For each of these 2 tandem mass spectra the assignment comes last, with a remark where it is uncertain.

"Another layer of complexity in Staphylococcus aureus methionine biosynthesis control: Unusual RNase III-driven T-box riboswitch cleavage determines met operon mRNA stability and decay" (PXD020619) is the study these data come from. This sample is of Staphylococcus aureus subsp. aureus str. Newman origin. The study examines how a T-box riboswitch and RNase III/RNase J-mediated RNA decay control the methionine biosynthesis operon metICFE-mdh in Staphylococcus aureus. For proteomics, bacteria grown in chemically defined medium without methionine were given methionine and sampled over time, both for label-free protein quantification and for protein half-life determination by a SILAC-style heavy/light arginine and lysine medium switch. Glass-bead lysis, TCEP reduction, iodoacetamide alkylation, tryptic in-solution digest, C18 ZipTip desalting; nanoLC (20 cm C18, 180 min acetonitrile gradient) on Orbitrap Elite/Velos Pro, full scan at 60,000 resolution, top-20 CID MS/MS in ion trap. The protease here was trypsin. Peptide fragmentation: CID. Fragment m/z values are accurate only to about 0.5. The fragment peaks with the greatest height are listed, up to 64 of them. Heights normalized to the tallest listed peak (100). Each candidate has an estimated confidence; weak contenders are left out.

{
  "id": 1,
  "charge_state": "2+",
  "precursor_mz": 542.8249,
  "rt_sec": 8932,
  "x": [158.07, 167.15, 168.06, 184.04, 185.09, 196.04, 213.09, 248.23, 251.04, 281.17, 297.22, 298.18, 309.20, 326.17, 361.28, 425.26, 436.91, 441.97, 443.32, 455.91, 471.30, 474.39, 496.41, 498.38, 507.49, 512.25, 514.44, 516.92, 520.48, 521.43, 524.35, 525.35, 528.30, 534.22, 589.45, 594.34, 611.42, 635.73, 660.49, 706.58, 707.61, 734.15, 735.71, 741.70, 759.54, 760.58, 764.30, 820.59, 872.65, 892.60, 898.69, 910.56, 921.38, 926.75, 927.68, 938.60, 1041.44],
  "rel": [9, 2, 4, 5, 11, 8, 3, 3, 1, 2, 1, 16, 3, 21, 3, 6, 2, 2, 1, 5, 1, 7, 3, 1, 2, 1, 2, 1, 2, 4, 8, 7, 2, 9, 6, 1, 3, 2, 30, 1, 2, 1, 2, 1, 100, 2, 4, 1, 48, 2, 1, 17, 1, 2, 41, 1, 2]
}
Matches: {"(+26)-WLVADLLTK": "60%"}
Peak annotations:
185.09 a1
213.09 b1
248.23 y2
298.18 a2
309.20 b2-NH3
326.17 b2
361.28 y3
425.26 b3
474.39 y4
496.41 b4
534.22 precursor-H2O(2+)
589.45 y5
611.42 b5
660.49 y6
759.54 y7
760.58 y7+i
872.65 y8
910.56 a8
938.60 b8

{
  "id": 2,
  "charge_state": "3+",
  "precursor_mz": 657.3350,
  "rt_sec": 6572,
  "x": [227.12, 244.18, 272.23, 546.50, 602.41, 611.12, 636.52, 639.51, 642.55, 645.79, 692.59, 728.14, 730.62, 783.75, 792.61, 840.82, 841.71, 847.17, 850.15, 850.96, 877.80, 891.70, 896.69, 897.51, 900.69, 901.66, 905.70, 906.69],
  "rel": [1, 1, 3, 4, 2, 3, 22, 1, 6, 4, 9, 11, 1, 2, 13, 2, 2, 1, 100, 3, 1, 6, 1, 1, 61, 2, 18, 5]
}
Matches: {"(cam)-ITDEAYETFLKNEIAR": "80%"}
Peak annotations:
272.23 b2
546.50 y9(2+)
602.41 y5
611.12 y10(2+)
692.59 y11(2+)
728.14 y12(2+)
792.61 y13(2+)
850.15 y14(2+)
891.70 y15-H2O(2+)
900.69 y15(2+)